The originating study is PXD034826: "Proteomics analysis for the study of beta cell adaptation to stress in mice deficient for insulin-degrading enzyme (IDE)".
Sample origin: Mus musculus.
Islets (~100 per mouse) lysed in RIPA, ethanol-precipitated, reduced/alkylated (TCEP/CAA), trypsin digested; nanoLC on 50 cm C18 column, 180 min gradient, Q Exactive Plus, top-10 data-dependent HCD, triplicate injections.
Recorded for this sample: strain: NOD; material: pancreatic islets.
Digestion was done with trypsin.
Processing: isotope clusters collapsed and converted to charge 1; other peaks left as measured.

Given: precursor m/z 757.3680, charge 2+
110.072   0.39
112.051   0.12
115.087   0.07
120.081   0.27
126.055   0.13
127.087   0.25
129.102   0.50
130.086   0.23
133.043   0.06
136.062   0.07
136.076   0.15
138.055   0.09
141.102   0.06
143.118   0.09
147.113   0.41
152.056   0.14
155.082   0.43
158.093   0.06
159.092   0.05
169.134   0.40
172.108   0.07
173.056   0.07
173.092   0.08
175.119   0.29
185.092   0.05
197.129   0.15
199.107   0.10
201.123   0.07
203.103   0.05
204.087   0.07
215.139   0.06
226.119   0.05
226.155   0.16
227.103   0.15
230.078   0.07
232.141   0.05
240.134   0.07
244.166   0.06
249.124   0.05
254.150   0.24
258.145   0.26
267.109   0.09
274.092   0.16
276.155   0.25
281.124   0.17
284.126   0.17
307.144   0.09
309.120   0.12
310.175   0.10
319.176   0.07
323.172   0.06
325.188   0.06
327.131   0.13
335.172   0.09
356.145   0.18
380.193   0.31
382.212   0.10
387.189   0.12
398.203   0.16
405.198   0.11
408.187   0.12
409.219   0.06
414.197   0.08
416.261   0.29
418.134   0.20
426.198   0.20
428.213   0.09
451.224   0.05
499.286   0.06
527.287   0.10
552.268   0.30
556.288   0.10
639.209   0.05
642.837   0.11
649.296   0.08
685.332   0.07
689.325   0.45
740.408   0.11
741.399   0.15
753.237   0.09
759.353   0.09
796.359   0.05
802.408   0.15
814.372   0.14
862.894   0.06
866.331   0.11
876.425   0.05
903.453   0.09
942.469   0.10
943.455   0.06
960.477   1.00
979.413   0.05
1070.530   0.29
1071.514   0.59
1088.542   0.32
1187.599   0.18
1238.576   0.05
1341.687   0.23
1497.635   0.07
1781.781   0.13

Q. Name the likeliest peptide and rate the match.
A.
1. GDGPVQGTIHFEQ(+0.98)K: high, 99%

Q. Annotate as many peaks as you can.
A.
ion	m/z
y8	960.477
y9-NH3	1071.514
y1-H2O	129.102
y5	689.325
internal GP	155.082
y1	147.113
internal PV-CO	169.134
imm(H)	110.072
y9	1088.542
y4	552.268
y9-H2O	1070.530
imm(F)	120.081
y2-H2O	258.145
internal GP-CO	127.087
y2	276.155
internal GPV	254.150
y12	1341.687
y1-NH3	130.086
b5	426.198
y10	1187.599
a5	398.203
internal PV	197.129
y6	802.408
b4	327.131
b4-H2O	309.120
y3-H2O	387.189
b5-H2O	408.187
y3	405.198
y11++	642.837
y8-H2O	942.469
y7	903.453
b3	230.078
b2	173.056
internal GTIH	409.219
internal TI	215.139
internal PVQ	325.188
y8-NH3	943.455
b12	1238.576

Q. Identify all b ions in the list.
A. b2, b3, b4, b5 and b12.